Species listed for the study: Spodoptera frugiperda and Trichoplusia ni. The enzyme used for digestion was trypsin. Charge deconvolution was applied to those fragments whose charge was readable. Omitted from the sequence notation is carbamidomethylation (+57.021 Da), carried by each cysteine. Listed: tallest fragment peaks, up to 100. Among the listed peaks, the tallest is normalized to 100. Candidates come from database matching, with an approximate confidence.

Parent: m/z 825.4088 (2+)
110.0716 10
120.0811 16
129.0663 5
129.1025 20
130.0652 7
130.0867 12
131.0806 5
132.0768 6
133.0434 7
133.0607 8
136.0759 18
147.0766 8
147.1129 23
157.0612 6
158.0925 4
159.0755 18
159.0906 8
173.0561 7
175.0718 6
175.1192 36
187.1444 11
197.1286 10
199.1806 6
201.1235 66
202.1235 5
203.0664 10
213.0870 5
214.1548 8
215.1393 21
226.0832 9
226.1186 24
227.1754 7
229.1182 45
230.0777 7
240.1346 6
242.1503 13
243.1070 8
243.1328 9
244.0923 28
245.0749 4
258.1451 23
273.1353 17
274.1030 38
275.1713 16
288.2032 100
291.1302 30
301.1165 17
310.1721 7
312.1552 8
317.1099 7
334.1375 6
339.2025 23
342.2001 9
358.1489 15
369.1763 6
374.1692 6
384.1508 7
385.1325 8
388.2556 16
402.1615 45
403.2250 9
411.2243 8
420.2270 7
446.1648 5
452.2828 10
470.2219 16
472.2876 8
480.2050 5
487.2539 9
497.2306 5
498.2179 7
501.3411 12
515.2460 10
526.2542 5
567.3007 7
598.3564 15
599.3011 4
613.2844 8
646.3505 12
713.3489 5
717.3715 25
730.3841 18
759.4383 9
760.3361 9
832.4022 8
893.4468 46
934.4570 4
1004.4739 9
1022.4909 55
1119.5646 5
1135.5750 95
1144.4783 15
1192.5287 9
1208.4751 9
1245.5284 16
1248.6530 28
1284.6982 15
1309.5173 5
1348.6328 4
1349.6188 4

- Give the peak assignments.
  175.1192 y1 +R; 288.2032 y2 +L; 730.3841 y6; 893.4468 y7 +Y; 1022.4909 y8 +E; 1135.5750 y9 +L; 1248.6530 y10 +I; 159.0755 b2 +TG; 274.1030 b3 +D; 402.1615 b4 +Q; 515.2460 b5 +I; 158.0925 y1-17; 1004.4739 y8-18; 384.1508 b4-18; 385.1325 b4-17; 497.2306 b5-18; 498.2179 b5-17; 131.0806 a2; 374.1692 a4; 487.2539 a5; 301.1165 int(GDQ); 136.0759 Y immonium

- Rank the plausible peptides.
  TGDQILEYNNVDLR [99%]

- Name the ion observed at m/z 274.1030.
  Peak at m/z 274.1030, assigned b3: the first 3 residues (TGD), charge 1+.

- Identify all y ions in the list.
  y1, y2, y6, y7, y8, y9 and y10.

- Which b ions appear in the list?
  b2, b3, b4 and b5.